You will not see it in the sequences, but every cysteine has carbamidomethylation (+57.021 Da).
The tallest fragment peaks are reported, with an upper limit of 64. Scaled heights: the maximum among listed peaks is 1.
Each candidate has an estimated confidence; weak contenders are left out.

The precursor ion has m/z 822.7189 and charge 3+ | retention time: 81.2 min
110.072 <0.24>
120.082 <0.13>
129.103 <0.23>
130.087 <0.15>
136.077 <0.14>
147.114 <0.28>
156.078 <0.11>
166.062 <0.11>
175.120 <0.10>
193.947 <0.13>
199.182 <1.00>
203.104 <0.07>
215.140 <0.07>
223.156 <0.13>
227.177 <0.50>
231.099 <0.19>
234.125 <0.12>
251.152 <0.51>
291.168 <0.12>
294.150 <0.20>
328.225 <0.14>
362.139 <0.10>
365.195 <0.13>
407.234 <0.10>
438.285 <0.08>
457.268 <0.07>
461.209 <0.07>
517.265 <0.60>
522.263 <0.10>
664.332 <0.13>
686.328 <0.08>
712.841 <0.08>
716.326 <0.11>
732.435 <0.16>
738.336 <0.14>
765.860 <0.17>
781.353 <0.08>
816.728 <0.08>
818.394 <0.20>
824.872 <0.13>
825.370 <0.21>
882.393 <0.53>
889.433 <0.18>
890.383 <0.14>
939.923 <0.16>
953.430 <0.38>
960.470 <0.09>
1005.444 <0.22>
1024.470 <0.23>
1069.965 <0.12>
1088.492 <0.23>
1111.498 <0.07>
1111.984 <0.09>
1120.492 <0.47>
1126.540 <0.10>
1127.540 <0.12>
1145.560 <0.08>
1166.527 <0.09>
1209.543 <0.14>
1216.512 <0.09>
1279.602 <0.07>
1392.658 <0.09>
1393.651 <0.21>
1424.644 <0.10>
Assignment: LLTEMVMSHSQGGAAAGSSEDLM[Oxidation]K
Confidence in the match: 99%
Error: +4.5 ppm
Matched intensity: 65%
Bond coverage: 19 of 23
Protein match: ADP-ribosylation factor-binding protein GGA1 (GGA1, Q9UJY5)
Residues: 227-250
Precursor neutral mass: 2465.135 Da
Residues whose order the peaks leave open: S10-Q11, S19-E20
Annotation:
m/z 147.11: y1
m/z 294.15: y2
m/z 407.23: y3
m/z 522.26: y4
m/z 738.34: y6
m/z 825.37: y7
m/z 882.39: y8
m/z 953.43: y9
m/z 1024.47: y10
m/z 1209.54: y13
m/z 1424.64: y15
m/z 781.35: y16++
m/z 824.87: y17++
m/z 890.38: y18++
m/z 939.92: y19++
m/z 1005.44: y20++
m/z 1069.97: y21++
m/z 1120.49: y22++
m/z 227.18: b2
m/z 328.23: b3
m/z 457.27: b4
m/z 686.33: b13++
m/z 129.10: y1-H2O
m/z 130.09: y1-NH3
m/z 818.39: y8-CH4SO
m/z 889.43: y9-CH4SO
m/z 960.47: y10-CH4SO
m/z 1088.49: y22-CH4SO++
m/z 1111.98: y22-NH3++
m/z 712.84: b14-H2O++
m/z 199.18: a2
m/z 203.10: TE-CO internal
m/z 215.14: LT internal
m/z 231.10: TE internal
m/z 362.14: TEM internal
m/z 461.21: TEMV internal
m/z 110.07: H immonium

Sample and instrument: The biological material was derived from Homo sapiens. Conditions of this sample: material: saliva; clinical group: healthy; fraction: 6. Cleaved with trypsin. Fragmentation | HCD.